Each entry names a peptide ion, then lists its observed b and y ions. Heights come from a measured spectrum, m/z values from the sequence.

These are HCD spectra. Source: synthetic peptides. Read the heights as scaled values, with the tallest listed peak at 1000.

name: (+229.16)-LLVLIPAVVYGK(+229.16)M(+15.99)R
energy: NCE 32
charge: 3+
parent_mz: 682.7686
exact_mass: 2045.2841
Mz: [175.119, 343.254, 450.252, 456.338, 499.786, 549.321, 555.407, 633.366, 668.491, 689.908, 736.434, 746.450, 781.575, 795.984, 852.526, 863.076, 899.497, 936.593, 949.665, 998.565, 1048.733, 1265.724]
height: [180, 620, 60, 400, 50, 60, 540, 940, 1000, 230, 100, 310, 950, 350, 370, 80, 120, 90, 130, 100, 80, 210]
annotation: ["y1", "b1", "y5^2", "b2", "y6^2", "y7^2", "b3", "y9^2", "b4", "y10^2", "y4", "y11^2", "b5", "y12^2", "y13^2", "b12^2", "y5", "b13^2", "b7", "y6", "b8", "y9"]

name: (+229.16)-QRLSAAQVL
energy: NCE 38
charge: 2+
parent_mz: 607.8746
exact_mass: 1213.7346
Mz: [132.102, 231.170, 357.727, 358.229, 393.245, 428.764, 429.264, 492.793, 514.330, 542.327, 785.483, 856.520, 857.520, 984.579]
height: [60, 80, 30, 30, 40, 130, 60, 1000, 20, 180, 30, 90, 50, 140]
annotation: ["y1", "y2", "b4^2", "b1", "b5^2", "b6^2", "y8^2", "b7^2", "b2", "b8^2", "b5", "b6", "y8", "b7"]

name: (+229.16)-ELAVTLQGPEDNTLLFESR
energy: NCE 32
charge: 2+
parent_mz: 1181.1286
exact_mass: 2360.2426
Mz: [175.119, 262.151, 359.213, 391.194, 472.297, 538.262, 543.334, 642.402, 651.346, 743.450, 764.430, 856.534, 865.478, 979.521, 984.593, 1041.614, 1094.548, 1223.590, 1267.710, 1320.643, 1377.664, 1382.736, 1496.779, 1505.723, 1597.827, 1618.807, 1710.911, 1719.855, 1818.923, 1823.995, 1889.960]
height: [100, 300, 562, 75, 525, 137, 1000, 737, 112, 550, 75, 262, 50, 600, 363, 150, 112, 12, 25, 188, 450, 75, 12, 137, 12, 137, 12, 262, 88, 12, 88]
annotation: ["y1", "y2", "b1", "y3", "b2", "y4", "b3", "b4", "y5", "b5", "y6", "b6", "y7", "y8", "b7", "b8", "y9", "y10", "b10", "y11", "y12", "b11", "b12", "y13", "b13", "y14", "b14", "y15", "y16", "b15", "y17"]

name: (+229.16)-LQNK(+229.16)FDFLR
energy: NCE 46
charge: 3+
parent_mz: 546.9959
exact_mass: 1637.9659
Mz: [175.119, 288.203, 343.254, 435.271, 471.313, 471.810, 527.816, 545.345, 550.298, 584.837, 585.356, 602.858, 648.867, 676.392, 697.367, 1168.668]
height: [1000, 90, 330, 880, 300, 220, 10, 50, 80, 20, 150, 670, 20, 20, 80, 20]
annotation: ["y1", "y2", "b1", "y3", "b2", "b4^2", "y6^2", "b5^2", "y4", "y7^2", "b3", "b6^2", "y8^2", "b7^2", "y5", "y7"]

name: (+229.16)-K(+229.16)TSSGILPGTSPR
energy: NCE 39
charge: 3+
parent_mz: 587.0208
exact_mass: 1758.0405
Mz: [175.119, 272.172, 294.218, 307.666, 344.742, 359.204, 364.208, 388.258, 431.774, 460.284, 516.826, 517.273, 573.368, 614.326, 621.895, 650.405, 700.929, 727.410, 744.445, 775.508, 792.972, 840.494, 862.540, 897.515, 919.561, 984.547, 1032.645, 1071.579, 1145.729, 1172.627]
height: [130, 140, 80, 230, 90, 50, 20, 120, 160, 890, 1000, 90, 900, 990, 30, 110, 40, 150, 20, 10, 50, 30, 20, 70, 120, 50, 110, 50, 70, 60]
annotation: ["y1", "y2", "b1^2", "y6^2", "b2^2", "y3", "y7^2", "b3^2", "b4^2", "b5^2", "b6^2", "y5", "b7^2", "y6", "b8^2", "b9^2", "b10^2", "y7", "b11^2", "b3", "b12^2", "y8", "b4", "y9", "b5", "y10", "b6", "y11", "b7", "y12"]

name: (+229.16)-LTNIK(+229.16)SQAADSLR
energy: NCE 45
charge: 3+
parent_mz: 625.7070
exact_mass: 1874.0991
Mz: [175.119, 288.203, 343.254, 375.235, 444.302, 490.262, 514.847, 558.345, 561.299, 602.846, 622.392, 632.336, 657.911, 659.388, 671.429, 693.429, 716.409, 750.943, 760.395, 766.933, 794.459, 847.427, 851.001, 1204.685, 1431.812]
height: [890, 90, 300, 1000, 170, 70, 180, 470, 60, 20, 150, 120, 80, 20, 190, 40, 50, 210, 60, 50, 30, 200, 30, 40, 20]
annotation: ["y1", "y2", "b1", "y3", "b2", "y4", "b5^2", "b3", "y5", "y9^2", "b7^2", "y6", "b8^2", "y10^2", "b4", "b9^2", "y11^2", "b10^2", "y7", "y12^2", "b11^2", "y8", "b12^2", "y9", "y11"]

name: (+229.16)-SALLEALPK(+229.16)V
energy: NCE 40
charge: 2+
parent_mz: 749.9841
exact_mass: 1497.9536
Mz: [317.202, 388.239, 475.344, 501.323, 572.397, 614.407, 685.481, 691.445, 743.450, 756.518, 814.487, 885.561, 927.571, 998.645, 1182.766]
height: [250, 460, 80, 520, 1000, 270, 140, 20, 480, 90, 500, 80, 170, 40, 10]
annotation: ["b1", "b2", "y2", "b3", "y3", "b4", "y4", "b9^2", "b5", "y5", "b6", "y6", "b7", "y7", "y9"]

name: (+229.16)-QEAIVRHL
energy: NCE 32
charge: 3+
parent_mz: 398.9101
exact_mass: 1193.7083
Mz: [132.102, 262.669, 269.161, 319.211, 354.729, 358.229, 425.262, 463.785, 487.271, 524.330, 532.314, 558.308, 637.414, 671.393, 708.452, 770.461, 837.494, 926.562]
height: [120, 80, 150, 50, 20, 540, 210, 360, 1000, 880, 120, 650, 360, 120, 100, 30, 20, 30]
annotation: ["y1", "y4^2", "y2", "y5^2", "y6^2", "b1", "y3", "b6^2", "b2", "y4", "b7^2", "b3", "y5", "b4", "y6", "b5", "y7", "b6"]

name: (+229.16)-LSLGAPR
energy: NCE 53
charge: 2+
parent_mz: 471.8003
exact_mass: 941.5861
Mz: [175.119, 257.161, 272.172, 343.209, 343.254, 400.230, 430.286, 513.314, 543.370, 600.392]
height: [907, 37, 426, 56, 648, 93, 1000, 37, 296, 426]
annotation: ["y1", "y5^2", "y2", "y3", "b1", "y4", "b2", "y5", "b3", "b4"]